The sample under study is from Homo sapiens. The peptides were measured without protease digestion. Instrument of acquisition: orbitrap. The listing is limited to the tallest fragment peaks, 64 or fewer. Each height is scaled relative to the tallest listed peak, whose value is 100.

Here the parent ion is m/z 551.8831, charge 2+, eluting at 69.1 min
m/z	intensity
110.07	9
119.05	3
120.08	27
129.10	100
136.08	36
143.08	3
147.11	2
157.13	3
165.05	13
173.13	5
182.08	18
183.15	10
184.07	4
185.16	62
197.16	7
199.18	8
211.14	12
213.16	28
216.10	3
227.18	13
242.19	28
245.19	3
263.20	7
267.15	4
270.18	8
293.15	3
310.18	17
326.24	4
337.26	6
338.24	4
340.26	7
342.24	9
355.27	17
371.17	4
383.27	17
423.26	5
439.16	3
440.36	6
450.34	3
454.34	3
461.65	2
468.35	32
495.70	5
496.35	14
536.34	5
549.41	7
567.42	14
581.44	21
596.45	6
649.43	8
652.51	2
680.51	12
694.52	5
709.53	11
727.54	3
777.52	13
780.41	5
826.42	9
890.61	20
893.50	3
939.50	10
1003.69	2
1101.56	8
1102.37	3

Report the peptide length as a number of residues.
9 residues in total.

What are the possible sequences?
  VILKLLLKY - 99%

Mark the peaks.
182.08: y1 +Y
310.18: y2 +K
423.26: y3 +L
536.34: y4 +L
649.43: y5 +L
777.52: y6 +K
890.61: y7 +L
1003.69: y8 +I
213.16: b2 +VI
326.24: b3 +L
454.34: b4 +K
567.42: b5 +L
680.51: b6 +L
293.15: y2-NH3
549.41: b5-H2O
185.16: a2
652.51: a6
340.26: internal LLL
355.27: internal ILK
468.35: internal ILKL
136.08: Imm-Y

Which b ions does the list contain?
b2, b3, b4, b5 and b6.

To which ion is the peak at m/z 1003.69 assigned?
m/z 1003.69 corresponds to y8, i.e. the last 8 residues (ILKLLLKY), charge 1+.

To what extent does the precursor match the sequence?
Theoretical m/z 551.8836; mass error -0.8 ppm.

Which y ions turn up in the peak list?
y1, y2, y3, y4, y5, y6, y7 and y8.